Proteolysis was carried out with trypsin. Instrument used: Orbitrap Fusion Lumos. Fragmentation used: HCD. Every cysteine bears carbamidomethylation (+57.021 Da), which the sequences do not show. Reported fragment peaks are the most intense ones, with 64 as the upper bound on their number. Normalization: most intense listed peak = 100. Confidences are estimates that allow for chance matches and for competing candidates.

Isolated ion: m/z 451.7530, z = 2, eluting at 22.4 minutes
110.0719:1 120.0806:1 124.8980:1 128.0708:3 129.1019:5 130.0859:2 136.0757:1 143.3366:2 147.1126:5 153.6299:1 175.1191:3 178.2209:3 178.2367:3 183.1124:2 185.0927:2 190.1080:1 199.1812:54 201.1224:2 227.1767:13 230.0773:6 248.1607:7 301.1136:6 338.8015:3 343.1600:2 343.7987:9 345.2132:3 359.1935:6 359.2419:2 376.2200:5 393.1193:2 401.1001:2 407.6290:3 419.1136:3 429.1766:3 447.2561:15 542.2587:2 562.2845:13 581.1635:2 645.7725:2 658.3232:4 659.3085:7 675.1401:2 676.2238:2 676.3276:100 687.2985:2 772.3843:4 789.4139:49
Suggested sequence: ILNDAQTK, probability 99%
Elemental formula: C38H67N11O14; Error: +5.0 ppm; Matched intensity: 82%; Bonds covered: 7 of 7; Protein: Thyroglobulin (Tg, O08710); Protein positions: 2460-2467; Protein's organism: Mus musculus; Precursor neutral mass: 901.491 Da; Residues whose order the peaks leave open: none
Peak assignments:
mz,ion
147.11,y1
248.16,y2
376.22,y3
447.26,y4
562.28,y5
676.33,y6
789.41,y7
227.18,b2
129.10,y1-18
130.09,y1-17
359.19,y3-17
658.32,y6-18
659.31,y6-17
772.38,y7-17
199.18,a2
230.08,internal ND
301.11,internal NDA
343.16,internal LND
429.18,internal NDAQ